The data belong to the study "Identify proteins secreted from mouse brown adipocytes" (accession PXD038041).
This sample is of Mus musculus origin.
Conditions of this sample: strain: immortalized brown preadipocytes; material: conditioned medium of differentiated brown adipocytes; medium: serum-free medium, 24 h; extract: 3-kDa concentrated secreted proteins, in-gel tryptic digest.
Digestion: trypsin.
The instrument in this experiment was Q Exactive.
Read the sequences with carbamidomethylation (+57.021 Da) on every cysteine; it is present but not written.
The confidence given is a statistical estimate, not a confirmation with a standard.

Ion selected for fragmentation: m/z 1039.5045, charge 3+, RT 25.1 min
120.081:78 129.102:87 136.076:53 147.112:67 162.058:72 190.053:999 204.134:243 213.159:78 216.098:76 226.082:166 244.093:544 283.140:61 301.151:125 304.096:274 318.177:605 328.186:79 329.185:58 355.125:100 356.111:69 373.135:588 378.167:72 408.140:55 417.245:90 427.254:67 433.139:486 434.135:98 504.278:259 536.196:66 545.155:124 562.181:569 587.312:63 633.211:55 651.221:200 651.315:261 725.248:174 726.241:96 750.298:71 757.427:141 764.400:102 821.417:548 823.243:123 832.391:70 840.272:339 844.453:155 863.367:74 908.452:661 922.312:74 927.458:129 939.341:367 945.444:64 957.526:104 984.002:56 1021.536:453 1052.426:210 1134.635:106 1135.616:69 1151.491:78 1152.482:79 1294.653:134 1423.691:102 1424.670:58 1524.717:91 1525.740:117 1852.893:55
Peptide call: (+42.01)-M(+15.99)NEEYDVIVLGTGLTECILSGIM(+15.99)SVNGK (prob. 0.99)
Modified residues: acetylation on the N-terminus, oxidation on M1 and oxidation on M23
Formula: C132H218N32O48S3
Precursor mass error: +4.9 ppm
Explained intensity: 83%
Backbone bonds with an ion: 21 of 27
Protein's organism: Mus musculus
Precursor neutral mass: 3115.492 Da
Stretches of unproven order: L10-T15, C17-I18
Peak annotations: 129.102 = y1-H2O, 136.076 = Imm-Y, 147.112 = y1, 162.058 = a1, 190.053 = b1, 204.134 = y2, 213.159 = int. VI, 216.098 = int. GTG, 226.082 = int. NE-H2O, 244.093 = int. NE, 301.151 = y3-NH3, 304.096 = b2, 318.177 = y3, 328.186 = int. DVI, 355.125 = int. NEE-H2O, 373.135 = int. NEE, 378.167 = int. YDV, 408.140 = int. EYD, 417.245 = y4, 427.254 = int. DVIV, 433.139 = b3, 504.278 = y5, 536.196 = int. NEEY, 545.155 = b4-NH3, 562.181 = b4, 587.312 = y6-CH4SO, 651.315 = y6, 725.248 = b5, 764.400 = y7, 821.417 = y8, 823.243 = b6-NH3, 840.272 = b6, 844.453 = y9-CH4SO, 908.452 = y9, 922.312 = b7-NH3, 939.341 = b7, 1021.536 = y10, 1052.426 = b8, 1151.491 = b9, 1294.653 = y12, 1423.691 = y13